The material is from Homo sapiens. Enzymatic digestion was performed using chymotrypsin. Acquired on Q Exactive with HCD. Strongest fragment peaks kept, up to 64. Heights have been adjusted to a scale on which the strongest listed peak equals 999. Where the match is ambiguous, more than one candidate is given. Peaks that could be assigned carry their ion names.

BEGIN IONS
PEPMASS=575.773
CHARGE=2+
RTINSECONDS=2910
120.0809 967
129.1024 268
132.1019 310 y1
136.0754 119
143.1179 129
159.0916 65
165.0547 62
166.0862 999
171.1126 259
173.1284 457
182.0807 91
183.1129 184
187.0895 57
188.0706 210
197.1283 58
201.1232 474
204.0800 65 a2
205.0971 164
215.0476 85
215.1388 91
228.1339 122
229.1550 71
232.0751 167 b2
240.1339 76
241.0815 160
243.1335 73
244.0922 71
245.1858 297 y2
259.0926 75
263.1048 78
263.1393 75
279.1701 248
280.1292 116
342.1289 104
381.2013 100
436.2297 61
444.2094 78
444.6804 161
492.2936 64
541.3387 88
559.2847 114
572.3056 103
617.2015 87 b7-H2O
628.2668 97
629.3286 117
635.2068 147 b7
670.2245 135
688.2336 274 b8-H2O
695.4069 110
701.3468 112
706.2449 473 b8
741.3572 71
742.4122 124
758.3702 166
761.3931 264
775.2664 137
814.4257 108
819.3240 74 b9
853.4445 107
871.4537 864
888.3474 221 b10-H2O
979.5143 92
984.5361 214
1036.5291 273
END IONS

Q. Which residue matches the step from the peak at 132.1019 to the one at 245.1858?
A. gap=113.0839; residue=leucine or isoleucine (L/I); residue mass=113.0841

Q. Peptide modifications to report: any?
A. Yes, this peptide carries carbamidomethylation on C2.

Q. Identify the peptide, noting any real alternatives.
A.
1. AC(cam)GSSDGAISLL (confidence 0.99)

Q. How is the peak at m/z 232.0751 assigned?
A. Peak at m/z 232.0751, assigned b2: the first 2 residues (AC), charge 1+.